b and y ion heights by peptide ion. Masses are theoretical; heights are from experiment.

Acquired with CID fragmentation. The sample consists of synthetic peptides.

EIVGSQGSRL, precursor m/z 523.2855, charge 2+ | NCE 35
{243.134, 190} "b2",{280.661, 70} "y5²⁺",{288.203, 120} "y2",{324.177, 320} "y6²⁺"
{342.202, 80} "b3",{352.688, 30} "y7²⁺",{375.235, 80} "y3",{399.224, 30} "b4"
{402.222, 1000} "y8²⁺",{432.257, 460} "y4",{457.738, 490} "b9²⁺",{458.764, 90} "y9²⁺"
{486.256, 50} "b5",{560.315, 200} "y5",{614.314, 40} "b6",{647.347, 150} "y6"
{671.336, 10} "b7",{704.369, 670} "y7",{758.368, 20} "b8",{803.437, 360} "y8"
{914.469, 60} "b9"

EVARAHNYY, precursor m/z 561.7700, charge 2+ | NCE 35
{332.680, 30} "b6²⁺",{345.145, 150} "y2",{389.701, 530} "b7²⁺",{447.714, 190} "y7²⁺"
{456.257, 50} "b4",{459.187, 60} "y3",{471.233, 1000} "b8²⁺",{497.249, 40} "y8²⁺"
{527.294, 70} "b5",{596.246, 50} "y4",{664.353, 330} "b6",{667.283, 30} "y5"
{778.395, 210} "b7",{823.385, 20} "y6",{894.422, 90} "y7"

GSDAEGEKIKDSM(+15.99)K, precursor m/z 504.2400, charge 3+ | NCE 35
{260.088, 40} "b3",{312.655, 10} "y5²⁺",{331.125, 30} "b4",{369.197, 20} "y6²⁺"
{433.244, 180} "y7²⁺",{460.167, 60} "b5",{526.276, 230} "y9²⁺",{590.798, 270} "y10²⁺"
{609.286, 50} "b12²⁺",{626.316, 500} "y11²⁺",{646.231, 30} "b7",{682.804, 20} "b13²⁺"
{683.830, 1000} "y12²⁺",{727.346, 10} "y13²⁺",{737.386, 10} "y6"

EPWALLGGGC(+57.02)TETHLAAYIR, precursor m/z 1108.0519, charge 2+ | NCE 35
{413.182, 20} "b3",{451.266, 110} "y3",{484.219, 30} "b4",{522.303, 140} "y4"
{587.814, 20} "y10²⁺",{593.341, 230} "y5",{597.303, 80} "b5",{667.830, 30} "y11²⁺"
{696.340, 40} "y12²⁺",{706.425, 110} "y6",{710.387, 70} "b6",{724.851, 20} "y13²⁺"
{753.362, 50} "y14²⁺",{755.343, 20} "b14²⁺",{767.409, 30} "b7",{809.904, 90} "y15²⁺"
{811.885, 40} "b15²⁺",{824.430, 20} "b8",{843.484, 160} "y7",{847.404, 30} "b16²⁺"
{866.446, 110} "y16²⁺",{881.452, 40} "b9",{882.922, 40} "b17²⁺",{901.965, 170} "y17²⁺"
{944.531, 210} "y8",{964.454, 20} "b18²⁺",{995.004, 220} "y18²⁺",{1020.996, 20} "b19²⁺"
{1041.482, 70} "b10",{1043.531, 640} "y19²⁺",{1073.574, 90} "y9",{1142.530, 10} "b11"
{1174.621, 80} "y10",{1271.573, 50} "b12",{1334.652, 120} "y11",{1372.620, 30} "b13"
{1391.674, 190} "y12",{1448.695, 260} "y13",{1505.717, 1000} "y14",{1509.679, 30} "b14"
{1618.801, 390} "y15",{1622.763, 90} "b15",{1693.800, 100} "b16",{1731.885, 70} "y16"
{1764.837, 40} "b17",{1802.922, 50} "y17",{1927.901, 30} "b18"

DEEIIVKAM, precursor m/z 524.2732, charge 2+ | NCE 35
{150.058, 59} "y1",{221.095, 500} "y2",{245.077, 265} "b2",{349.190, 647} "y3"
{374.119, 412} "b3",{402.238, 88} "y7²⁺",{414.229, 59} "b7²⁺",{448.259, 588} "y4"
{449.748, 265} "b8²⁺",{487.203, 706} "b4",{561.343, 1000} "y5",{600.288, 471} "b5"
{674.427, 353} "y6",{699.356, 912} "b6",{803.470, 265} "y7",{827.451, 647} "b7"
{898.488, 441} "b8"

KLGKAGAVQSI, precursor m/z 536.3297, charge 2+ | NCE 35
{219.134, 174} "y2",{242.186, 174} "b2",{299.208, 87} "b3",{347.193, 130} "y3"
{363.237, 87} "b8²⁺",{387.229, 217} "y8²⁺",{427.303, 435} "b4",{446.261, 130} "y4"
{470.782, 1000} "b10²⁺",{472.282, 217} "y10²⁺",{498.340, 130} "b5",{517.298, 261} "y5"
{555.361, 174} "b6",{626.398, 130} "b7",{645.357, 87} "y7",{725.467, 261} "b8"
{830.473, 391} "y9",{853.525, 348} "b9",{940.557, 43} "b10",{943.557, 478} "y10"

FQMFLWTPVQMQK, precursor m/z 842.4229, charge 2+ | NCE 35
{275.171, 20} "y2",{276.134, 100} "b2",{406.212, 60} "y3",{407.175, 110} "b3"
{509.263, 10} "y8²⁺",{534.270, 80} "y4",{554.243, 100} "b4",{667.327, 310} "b5"
{730.392, 820} "y6",{768.889, 40} "y12²⁺",{831.439, 740} "y7",{853.407, 190} "b6"
{954.454, 320} "b7",{1017.519, 1000} "y8",{1130.603, 330} "y9",{1150.575, 60} "b9"
{1277.671, 200} "y10",{1278.634, 150} "b10",{1408.712, 180} "y11",{1409.674, 190} "b11"
{1537.733, 60} "b12"

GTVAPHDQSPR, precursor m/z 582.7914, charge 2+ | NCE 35
{175.119, 15} "y1",{258.145, 147} "b3",{272.172, 103} "y2",{301.648, 88} "y5²⁺"
{329.182, 162} "b4",{359.204, 74} "y3",{370.178, 441} "y6²⁺",{418.704, 985} "y7²⁺"
{426.235, 59} "b5",{447.209, 44} "b9²⁺",{454.223, 294} "y8²⁺",{487.262, 515} "y4"
{495.736, 74} "b10²⁺",{503.757, 309} "y9²⁺",{554.281, 250} "y10²⁺",{563.294, 368} "b6"
{602.289, 323} "y5",{678.321, 250} "b7",{739.348, 103} "y6",{806.379, 29} "b8"
{836.401, 1000} "y7",{893.411, 74} "b9",{907.438, 132} "y8",{990.464, 44} "b10"
{1006.506, 29} "y9"

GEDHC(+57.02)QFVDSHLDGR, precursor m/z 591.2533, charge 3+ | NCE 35
{175.119, 30} "y1",{187.071, 70} "b2",{230.629, 20} "y4²⁺",{232.140, 540} "y2"
{299.159, 170} "y5²⁺",{300.098, 10} "b5²⁺",{302.098, 30} "b3",{342.675, 480} "y6²⁺"
{347.167, 150} "y3",{364.127, 20} "b6²⁺",{400.188, 120} "y7²⁺",{437.661, 40} "b7²⁺"
{439.157, 70} "b4",{449.723, 40} "y8²⁺",{460.251, 430} "y4",{487.195, 40} "b8²⁺"
{523.257, 160} "y9²⁺",{597.310, 60} "y5",{599.188, 40} "b5",{656.754, 180} "b11²⁺"
{667.301, 250} "y11²⁺",{684.342, 150} "y6",{713.296, 80} "b12²⁺",{727.246, 120} "b6"
{735.831, 80} "y12²⁺",{770.810, 1000} "b13²⁺",{793.344, 200} "y13²⁺",{799.369, 370} "y7"
{857.866, 20} "y14²⁺",{874.315, 180} "b7",{898.438, 80} "y8",{973.383, 70} "b8"
{1045.506, 20} "y9",{1088.410, 200} "b9",{1175.442, 80} "b10"

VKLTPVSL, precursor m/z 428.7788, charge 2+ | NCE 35
{132.102, 60} "y1",{219.134, 310} "y2",{228.171, 160} "b2",{341.255, 80} "b3"
{363.231, 70} "b7²⁺",{415.255, 1000} "y4",{442.302, 720} "b4",{516.303, 150} "y5"
{629.387, 220} "y6",{638.424, 450} "b6",{725.456, 230} "b7",{757.482, 30} "y7"

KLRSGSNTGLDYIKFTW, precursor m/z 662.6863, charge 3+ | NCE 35
{205.097, 123} "y1",{306.145, 49} "y2",{372.212, 12} "b7²⁺",{422.735, 74} "b8²⁺"
{451.246, 62} "b9²⁺",{453.213, 25} "y3",{485.319, 25} "b4",{486.745, 25} "y7²⁺"
{507.788, 198} "b10²⁺",{542.341, 25} "b5",{543.287, 25} "y8²⁺",{565.302, 309} "b11²⁺"
{571.798, 12} "y9²⁺",{581.308, 136} "y4",{622.322, 37} "y10²⁺",{629.373, 37} "b6"
{646.833, 173} "b12²⁺",{694.392, 185} "y5",{703.375, 173} "b13²⁺",{743.416, 49} "b7"
{751.370, 25} "y13²⁺",{767.423, 111} "b14²⁺",{794.886, 12} "y14²⁺",{840.957, 222} "b15²⁺"
{844.464, 25} "b8",{857.456, 136} "y6",{891.481, 1000} "b16²⁺",{901.485, 62} "b9"
{929.478, 62} "y16²⁺",{972.483, 210} "y7",{1014.569, 25} "b10",{1085.567, 37} "y8"
{1129.596, 12} "b11",{1142.588, 37} "y9"

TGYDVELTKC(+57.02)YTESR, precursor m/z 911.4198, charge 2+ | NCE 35
{262.151, 70} "y2",{322.140, 20} "b3",{391.194, 70} "y3",{437.167, 170} "b4"
{492.241, 100} "y4",{504.256, 40} "b9²⁺",{536.235, 50} "b5",{579.285, 40} "y9²⁺"
{643.806, 70} "y10²⁺",{655.305, 210} "y5",{665.278, 130} "b6",{665.803, 10} "b11²⁺"
{693.340, 500} "y11²⁺",{716.327, 20} "b12²⁺",{750.854, 280} "y12²⁺",{778.362, 100} "b7"
{780.848, 40} "b13²⁺",{815.335, 1000} "y6",{832.385, 290} "y13²⁺",{860.896, 200} "y14²⁺"
{879.409, 250} "b8",{943.430, 660} "y7",{1007.504, 70} "b9",{1044.478, 1000} "y8"
{1157.562, 800} "y9",{1167.535, 90} "b10",{1286.604, 850} "y10",{1330.598, 70} "b11"
{1385.673, 160} "y11",{1431.646, 40} "b12",{1500.700, 80} "y12",{1560.689, 150} "b13"
{1647.721, 50} "b14"

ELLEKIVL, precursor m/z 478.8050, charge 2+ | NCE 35
{231.170, 390} "y2",{243.134, 532} "b2",{344.254, 52} "y3",{356.218, 117} "b3"
{357.742, 208} "y6²⁺",{363.723, 39} "b6²⁺",{413.258, 792} "b7²⁺",{414.284, 39} "y7²⁺"
{472.349, 468} "y4",{485.261, 39} "b4",{601.392, 364} "y5",{613.356, 39} "b5"
{714.476, 1000} "y6",{726.440, 247} "b6",{825.508, 675} "b7",{827.560, 26} "y7"

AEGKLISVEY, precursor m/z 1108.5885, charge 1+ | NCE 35
{386.203, 50} "b4",{410.192, 40} "y3",{497.224, 20} "y4",{499.287, 250} "b5"
{610.308, 40} "y5",{612.372, 780} "b6",{699.404, 200} "b7",{723.392, 80} "y6"
{798.472, 1000} "b8",{851.487, 30} "y7",{908.509, 280} "y8",{927.515, 680} "b9"